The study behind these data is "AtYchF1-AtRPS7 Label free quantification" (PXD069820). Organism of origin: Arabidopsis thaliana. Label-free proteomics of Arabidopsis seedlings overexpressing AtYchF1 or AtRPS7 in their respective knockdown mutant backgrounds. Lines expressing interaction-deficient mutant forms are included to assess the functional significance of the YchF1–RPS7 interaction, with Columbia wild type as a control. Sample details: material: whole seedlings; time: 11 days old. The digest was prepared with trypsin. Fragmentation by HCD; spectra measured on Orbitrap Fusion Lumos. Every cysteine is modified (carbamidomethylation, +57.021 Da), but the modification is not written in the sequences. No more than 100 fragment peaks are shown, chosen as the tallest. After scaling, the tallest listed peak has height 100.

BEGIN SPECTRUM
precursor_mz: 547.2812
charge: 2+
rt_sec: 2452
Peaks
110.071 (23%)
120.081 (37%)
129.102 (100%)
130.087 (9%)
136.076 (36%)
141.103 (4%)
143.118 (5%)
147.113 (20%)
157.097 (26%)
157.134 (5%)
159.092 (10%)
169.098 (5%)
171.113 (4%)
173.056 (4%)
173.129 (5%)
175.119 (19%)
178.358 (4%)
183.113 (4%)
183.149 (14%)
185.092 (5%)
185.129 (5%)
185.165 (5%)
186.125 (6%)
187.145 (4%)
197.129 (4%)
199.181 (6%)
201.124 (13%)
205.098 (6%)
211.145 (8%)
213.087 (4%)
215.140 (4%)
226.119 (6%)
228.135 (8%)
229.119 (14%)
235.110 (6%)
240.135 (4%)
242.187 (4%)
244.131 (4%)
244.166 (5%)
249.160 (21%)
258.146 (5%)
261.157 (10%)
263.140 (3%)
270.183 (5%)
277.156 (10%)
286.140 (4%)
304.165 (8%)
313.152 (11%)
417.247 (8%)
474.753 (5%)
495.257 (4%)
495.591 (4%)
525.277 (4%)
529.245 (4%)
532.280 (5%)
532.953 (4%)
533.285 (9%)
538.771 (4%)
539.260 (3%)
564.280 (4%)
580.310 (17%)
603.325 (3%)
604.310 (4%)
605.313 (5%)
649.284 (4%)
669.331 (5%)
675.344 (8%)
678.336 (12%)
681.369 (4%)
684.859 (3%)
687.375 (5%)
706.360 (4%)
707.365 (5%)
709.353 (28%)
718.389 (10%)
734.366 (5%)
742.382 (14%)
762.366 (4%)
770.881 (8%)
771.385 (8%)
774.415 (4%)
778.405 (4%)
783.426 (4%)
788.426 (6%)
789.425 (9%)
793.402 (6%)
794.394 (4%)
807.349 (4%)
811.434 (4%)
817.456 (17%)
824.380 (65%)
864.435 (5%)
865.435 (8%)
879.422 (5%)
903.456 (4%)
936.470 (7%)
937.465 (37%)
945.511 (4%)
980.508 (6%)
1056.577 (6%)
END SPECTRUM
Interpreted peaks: y1 at 175.119 | y2 at 304.165 | y3 at 417.247 | y4 at 580.310 | y5 at 709.353 | y6 at 824.380 | y7 at 937.465 | b2 at 157.097 | b3 at 270.183 | y6-NH3 at 807.349 | a2 at 129.102 | a3 at 242.187 | precursor-NH3++ at 538.771 | immonium Y at 136.076
Plausible peptides:
#1 GVIDEYLER (confident)
Modifications: none | Molecular formula: C48H76N12O17 | Precursor error: +2.5 ppm | Intensity explained: 38% | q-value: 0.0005 | Residues the ladder does not order: G1-V2